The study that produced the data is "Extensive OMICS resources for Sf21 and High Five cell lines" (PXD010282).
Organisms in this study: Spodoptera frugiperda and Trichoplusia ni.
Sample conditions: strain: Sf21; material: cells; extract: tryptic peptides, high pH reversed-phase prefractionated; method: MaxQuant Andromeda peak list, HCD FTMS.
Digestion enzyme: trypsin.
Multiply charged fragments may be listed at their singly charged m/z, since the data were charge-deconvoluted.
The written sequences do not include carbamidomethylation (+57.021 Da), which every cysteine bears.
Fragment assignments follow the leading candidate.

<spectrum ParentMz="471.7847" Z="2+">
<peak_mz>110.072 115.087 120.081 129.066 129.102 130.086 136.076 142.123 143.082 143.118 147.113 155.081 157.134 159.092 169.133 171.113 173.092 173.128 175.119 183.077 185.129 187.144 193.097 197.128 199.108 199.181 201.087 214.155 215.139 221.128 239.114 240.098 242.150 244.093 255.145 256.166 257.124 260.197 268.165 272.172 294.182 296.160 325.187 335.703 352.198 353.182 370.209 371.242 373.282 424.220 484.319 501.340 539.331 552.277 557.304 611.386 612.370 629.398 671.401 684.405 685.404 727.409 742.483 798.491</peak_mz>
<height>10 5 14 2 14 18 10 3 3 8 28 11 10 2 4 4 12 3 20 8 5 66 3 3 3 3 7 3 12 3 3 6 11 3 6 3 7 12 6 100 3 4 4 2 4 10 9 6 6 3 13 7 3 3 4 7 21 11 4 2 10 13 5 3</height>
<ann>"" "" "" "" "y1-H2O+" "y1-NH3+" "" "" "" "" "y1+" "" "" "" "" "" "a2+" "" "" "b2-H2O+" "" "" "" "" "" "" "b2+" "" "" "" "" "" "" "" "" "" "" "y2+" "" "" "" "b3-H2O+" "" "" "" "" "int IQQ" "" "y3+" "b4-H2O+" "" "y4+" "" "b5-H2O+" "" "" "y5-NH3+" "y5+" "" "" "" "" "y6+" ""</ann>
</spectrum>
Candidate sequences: {"EAIQQLIK": 0.99}
Share of listed intensity explained: 27%; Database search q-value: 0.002; Precursor neutral mass: 941.555 Da; Stretches of unproven order: E1-A2